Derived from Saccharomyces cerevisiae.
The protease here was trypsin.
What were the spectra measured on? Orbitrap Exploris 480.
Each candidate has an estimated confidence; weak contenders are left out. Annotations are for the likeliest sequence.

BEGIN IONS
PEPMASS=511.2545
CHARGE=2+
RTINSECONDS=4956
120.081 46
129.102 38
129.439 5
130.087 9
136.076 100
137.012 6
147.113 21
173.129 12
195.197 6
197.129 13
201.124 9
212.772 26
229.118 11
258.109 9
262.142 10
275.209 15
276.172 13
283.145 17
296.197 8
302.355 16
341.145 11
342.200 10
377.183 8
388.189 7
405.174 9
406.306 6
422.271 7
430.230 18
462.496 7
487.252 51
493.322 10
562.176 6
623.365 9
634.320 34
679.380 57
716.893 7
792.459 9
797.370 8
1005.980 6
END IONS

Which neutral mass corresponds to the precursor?
1020.494 Da [(m/z − 1.00728) × 2].

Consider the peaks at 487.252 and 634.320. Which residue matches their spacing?
The spacing comes out at 147.068. That corresponds to phenylalanine (F), residue mass 147.068.

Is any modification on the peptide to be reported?
Yes, cyclisation to pyroglutamate on the N-terminus.

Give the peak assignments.
147.113 [y1] | 262.142 [y2] | 430.230 [y4] | 487.252 [y5] | 634.320 [y6] | 388.189 [b3] | 129.102 [y1-H2O] | 130.087 [y1-NH3] | 197.129 [a2] | 341.145 [internal-GPAD] | 120.081 [Imm-F] | 136.076 [Imm-Y]

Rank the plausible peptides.
1) [Gln->pyro-Glu]-QIYFGPADK [0.99]

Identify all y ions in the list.
y1, y2, y4, y5 and y6.